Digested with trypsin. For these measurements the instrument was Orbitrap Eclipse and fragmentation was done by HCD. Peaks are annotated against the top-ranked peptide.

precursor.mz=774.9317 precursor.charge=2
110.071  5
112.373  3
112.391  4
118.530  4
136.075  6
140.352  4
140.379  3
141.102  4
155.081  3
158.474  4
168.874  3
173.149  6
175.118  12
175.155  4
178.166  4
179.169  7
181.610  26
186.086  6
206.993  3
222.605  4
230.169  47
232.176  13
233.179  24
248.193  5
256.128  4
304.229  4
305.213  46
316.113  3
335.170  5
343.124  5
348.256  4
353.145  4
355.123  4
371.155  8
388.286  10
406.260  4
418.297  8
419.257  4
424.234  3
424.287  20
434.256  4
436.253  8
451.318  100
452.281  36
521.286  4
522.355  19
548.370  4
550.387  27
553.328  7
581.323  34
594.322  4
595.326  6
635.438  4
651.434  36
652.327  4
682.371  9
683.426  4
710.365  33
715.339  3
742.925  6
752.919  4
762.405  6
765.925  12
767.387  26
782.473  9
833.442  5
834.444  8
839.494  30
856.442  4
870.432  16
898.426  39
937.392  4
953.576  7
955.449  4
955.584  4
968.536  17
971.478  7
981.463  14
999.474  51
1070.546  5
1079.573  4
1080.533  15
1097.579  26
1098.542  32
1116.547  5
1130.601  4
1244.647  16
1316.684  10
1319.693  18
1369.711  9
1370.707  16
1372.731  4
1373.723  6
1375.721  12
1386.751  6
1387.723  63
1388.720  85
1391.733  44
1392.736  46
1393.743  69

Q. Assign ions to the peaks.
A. {"305.213": "intact tag", "316.113": "int EEG", "424.287": "a1", "451.318": "y1", "452.281": "b1", "550.387": "y2", "553.328": "a2", "581.323": "b2", "651.434": "y3", "682.371": "a3", "710.365": "b3", "765.925": "parent-H2O^2", "767.387": "b4", "782.473": "y4", "839.494": "y5", "870.432": "a5", "898.426": "b5", "968.536": "y6", "971.478": "a6", "981.463": "b6-H2O", "999.474": "b6", "1070.546": "a7", "1079.573": "y7-H2O", "1080.533": "b7-H2O", "1097.579": "y7", "1098.542": "b7"}

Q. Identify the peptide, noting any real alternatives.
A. [TMTpro]-FEEGMTVK[TMTpro]
Match confidence: 0.99

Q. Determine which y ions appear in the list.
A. y1, y2, y3, y4, y5, y6 and y7.

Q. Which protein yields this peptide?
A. S-adenosyl-L-methionine-dependent tRNA 4-demethylwyosine synthase TYW1B (TYW1B, Q6NUM6), residues 407 to 414; the same sequence is also encoded elsewhere (other genes: 1).

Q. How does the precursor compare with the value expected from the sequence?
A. Calculated m/z: 774.9330; error: -1.7 ppm.